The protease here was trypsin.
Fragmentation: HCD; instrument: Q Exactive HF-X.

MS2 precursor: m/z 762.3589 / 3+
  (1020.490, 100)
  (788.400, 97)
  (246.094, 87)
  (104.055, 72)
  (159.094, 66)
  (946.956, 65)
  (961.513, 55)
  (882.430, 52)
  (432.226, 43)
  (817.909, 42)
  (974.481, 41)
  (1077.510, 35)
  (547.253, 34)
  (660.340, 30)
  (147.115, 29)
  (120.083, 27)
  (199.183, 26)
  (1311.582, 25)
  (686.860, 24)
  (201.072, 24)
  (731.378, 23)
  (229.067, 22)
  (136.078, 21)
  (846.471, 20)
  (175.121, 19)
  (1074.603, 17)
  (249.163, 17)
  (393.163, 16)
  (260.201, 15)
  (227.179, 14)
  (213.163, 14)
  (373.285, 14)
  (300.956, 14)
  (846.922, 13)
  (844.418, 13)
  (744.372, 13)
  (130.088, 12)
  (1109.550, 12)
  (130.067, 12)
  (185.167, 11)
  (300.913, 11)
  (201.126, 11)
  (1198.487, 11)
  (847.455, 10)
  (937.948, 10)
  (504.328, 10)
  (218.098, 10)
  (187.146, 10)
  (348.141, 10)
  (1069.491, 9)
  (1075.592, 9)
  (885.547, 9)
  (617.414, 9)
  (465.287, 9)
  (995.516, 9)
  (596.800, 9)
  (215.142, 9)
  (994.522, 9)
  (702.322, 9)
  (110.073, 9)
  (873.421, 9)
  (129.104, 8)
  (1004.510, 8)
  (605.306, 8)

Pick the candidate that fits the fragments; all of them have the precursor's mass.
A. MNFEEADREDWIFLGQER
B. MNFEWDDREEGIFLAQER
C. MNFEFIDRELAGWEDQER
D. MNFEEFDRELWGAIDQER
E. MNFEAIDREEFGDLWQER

D fits best. Matched b and y ions per candidate: 9 for A, 8 for B, 9 for C, 18 for D and 9 for E.

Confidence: very high, 99%
Peak annotations: y1+ = 175.12; y3+ = 432.23; y4+ = 547.25; y5+ = 660.34; y6+ = 731.38; y7+ = 788.40; y8+ = 974.48; y11++ = 686.86; y12++ = 744.37; y13++ = 817.91; y14++ = 882.43; y15++ = 946.96; y16++ = 1020.49; y17++ = 1077.51; b2+ = 246.09; b3+ = 393.16; b9+ = 1198.49; b10+ = 1311.58; y14-H2O++ = 873.42; y15-H2O++ = 937.95; b2-NH3+ = 229.07; a2+ = 218.10; imm(M) = 104.06; imm(F) = 120.08; imm(W) = 159.09